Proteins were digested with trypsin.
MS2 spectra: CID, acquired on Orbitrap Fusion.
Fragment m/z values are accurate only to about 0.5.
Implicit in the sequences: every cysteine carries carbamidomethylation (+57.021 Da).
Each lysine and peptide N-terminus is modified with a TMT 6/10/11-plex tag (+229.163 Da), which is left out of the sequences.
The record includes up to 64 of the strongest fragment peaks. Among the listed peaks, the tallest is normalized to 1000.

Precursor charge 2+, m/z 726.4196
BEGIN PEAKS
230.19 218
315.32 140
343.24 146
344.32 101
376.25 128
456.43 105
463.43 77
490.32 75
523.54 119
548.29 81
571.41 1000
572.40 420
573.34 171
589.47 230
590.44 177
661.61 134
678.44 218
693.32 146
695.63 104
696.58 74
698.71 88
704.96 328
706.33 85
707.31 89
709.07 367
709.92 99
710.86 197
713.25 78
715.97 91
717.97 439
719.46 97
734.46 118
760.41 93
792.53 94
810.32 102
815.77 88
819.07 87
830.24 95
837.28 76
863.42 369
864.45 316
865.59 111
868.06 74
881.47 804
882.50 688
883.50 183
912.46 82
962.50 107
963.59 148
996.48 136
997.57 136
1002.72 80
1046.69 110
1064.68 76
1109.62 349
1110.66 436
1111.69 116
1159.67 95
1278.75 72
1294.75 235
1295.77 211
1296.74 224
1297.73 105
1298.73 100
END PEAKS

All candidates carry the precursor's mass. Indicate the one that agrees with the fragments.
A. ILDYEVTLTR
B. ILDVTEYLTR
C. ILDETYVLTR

A, i.e. ILDYEVTLTR. Series b and y, matched ions: 12 for A, 6 for B and 7 for C.

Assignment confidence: secure
What each peak is:
mz,ion
490.32,y4
589.47,y5
881.47,y7
996.48,y8
1109.62,y9
343.24,b1
456.43,b2
571.41,b3
734.46,b4
863.42,b5
962.50,b6
315.32,a1
706.33,a4
572.40,b3 M+1